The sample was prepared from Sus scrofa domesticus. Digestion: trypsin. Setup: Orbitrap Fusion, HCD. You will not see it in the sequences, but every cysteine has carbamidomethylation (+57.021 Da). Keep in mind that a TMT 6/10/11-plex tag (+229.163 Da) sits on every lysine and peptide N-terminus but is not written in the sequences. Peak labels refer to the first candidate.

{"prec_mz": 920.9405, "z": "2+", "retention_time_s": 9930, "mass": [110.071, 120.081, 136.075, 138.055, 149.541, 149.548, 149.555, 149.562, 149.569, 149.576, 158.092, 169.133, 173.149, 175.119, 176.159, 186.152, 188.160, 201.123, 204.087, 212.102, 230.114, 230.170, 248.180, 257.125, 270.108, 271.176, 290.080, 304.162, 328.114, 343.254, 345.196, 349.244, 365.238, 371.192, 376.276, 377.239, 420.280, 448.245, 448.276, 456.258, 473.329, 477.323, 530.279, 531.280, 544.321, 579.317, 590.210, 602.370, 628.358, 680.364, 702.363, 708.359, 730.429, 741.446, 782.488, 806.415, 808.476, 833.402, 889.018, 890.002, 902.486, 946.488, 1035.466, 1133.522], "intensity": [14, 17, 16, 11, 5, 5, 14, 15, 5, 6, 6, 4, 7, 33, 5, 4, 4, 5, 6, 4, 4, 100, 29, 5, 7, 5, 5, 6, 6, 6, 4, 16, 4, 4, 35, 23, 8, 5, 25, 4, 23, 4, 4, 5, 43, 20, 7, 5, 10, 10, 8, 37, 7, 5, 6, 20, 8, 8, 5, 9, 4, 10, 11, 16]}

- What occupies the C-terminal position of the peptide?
  R (arginine).

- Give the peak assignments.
  m/z 120.081: imm F
m/z 158.092: y1-17
m/z 175.119: y1
m/z 230.170: cleaved tag
m/z 257.125: internal-ANA
m/z 271.176: y2-17
m/z 328.114: internal-PDD
m/z 349.244: a1
m/z 377.239: b1
m/z 420.280: a2
m/z 448.276: b2
m/z 456.258: y4-17
m/z 544.321: y5
m/z 579.317: b3
m/z 590.210: internal-PDDFD
m/z 680.364: a4
m/z 708.359: b4
m/z 806.415: y7
m/z 1035.466: b7
m/z 1133.522: y10

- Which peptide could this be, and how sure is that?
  {"FAMEPDDFDANALR": "very high, 99%"}